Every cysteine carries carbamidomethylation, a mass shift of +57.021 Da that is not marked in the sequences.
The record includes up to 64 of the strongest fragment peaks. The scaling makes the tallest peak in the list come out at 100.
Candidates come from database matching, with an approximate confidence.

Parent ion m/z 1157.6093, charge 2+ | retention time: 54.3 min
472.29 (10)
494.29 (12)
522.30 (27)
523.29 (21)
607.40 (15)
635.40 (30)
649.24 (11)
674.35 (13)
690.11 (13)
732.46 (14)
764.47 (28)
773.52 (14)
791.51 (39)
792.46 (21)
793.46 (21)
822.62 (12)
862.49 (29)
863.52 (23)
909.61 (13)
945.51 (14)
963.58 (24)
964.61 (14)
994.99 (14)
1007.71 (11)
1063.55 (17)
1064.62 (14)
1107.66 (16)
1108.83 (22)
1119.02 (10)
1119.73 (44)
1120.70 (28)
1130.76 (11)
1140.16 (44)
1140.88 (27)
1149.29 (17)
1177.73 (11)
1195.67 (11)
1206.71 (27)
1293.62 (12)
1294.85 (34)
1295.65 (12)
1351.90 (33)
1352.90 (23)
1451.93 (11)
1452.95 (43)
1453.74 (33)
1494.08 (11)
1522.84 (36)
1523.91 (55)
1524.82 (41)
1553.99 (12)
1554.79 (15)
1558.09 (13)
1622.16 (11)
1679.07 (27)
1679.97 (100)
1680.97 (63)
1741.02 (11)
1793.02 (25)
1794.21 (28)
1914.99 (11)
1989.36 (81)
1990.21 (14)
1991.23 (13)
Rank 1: no reliable match
Precursor neutral mass: 2313.204 Da

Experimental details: The specimen is from Cutibacterium granulosum DSM 20700. Proteins were proteolysed with trypsin. Instrument used: Orbitrap Fusion Lumos. Fragmentation used: CID. The fragment scans are low resolution (about ±0.5 m/z).